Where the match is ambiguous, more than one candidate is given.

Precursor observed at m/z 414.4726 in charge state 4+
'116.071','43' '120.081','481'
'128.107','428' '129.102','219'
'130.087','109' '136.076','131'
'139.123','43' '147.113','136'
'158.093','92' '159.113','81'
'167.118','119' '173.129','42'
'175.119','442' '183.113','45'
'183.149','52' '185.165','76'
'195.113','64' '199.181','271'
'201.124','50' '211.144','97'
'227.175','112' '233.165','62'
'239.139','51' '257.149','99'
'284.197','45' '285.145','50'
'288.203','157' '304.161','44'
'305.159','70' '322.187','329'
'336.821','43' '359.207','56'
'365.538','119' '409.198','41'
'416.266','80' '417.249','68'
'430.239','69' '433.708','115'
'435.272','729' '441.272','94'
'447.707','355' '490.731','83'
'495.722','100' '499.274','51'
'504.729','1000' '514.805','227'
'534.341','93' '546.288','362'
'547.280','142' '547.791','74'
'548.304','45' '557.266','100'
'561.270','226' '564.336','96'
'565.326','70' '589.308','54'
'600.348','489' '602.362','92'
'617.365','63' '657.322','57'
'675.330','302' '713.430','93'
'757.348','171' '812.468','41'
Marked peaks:
y1 +R	175.119
y2 +F	322.187
y3 +L	435.272
y4 +V	534.341
y10 4+	304.161
b4	557.266
b6 +AE	757.348
b7 2+ +H	447.707
b8 2+ +N	504.729
b8 3+	336.821
b9 2+ +L	561.270
y1-NH3	158.093
y2-NH3	305.159
b8-H2O 2+	495.722
a1	129.102
imm(F)	120.081
Match: (fo)-KREDAEHNLVLFR
Confidence in the match: 0.20
Competing matches: K(fo)REDAEHNLVLFR (prob. 0.15)
Positional isomers that this scan does not fully resolve.
Observed mass: 1653.861 Da

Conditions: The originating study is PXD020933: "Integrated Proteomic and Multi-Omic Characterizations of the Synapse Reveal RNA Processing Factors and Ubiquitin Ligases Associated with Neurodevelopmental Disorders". The study covers Homo sapiens and Mus musculus. Sample details: strain: hiPSC-derived induced neurons; material: induced neurons; time: 3 weeks; extract: postsynaptic density fraction. Proteins were cut into peptides with trypsin. Acquired on Q Exactive with HCD.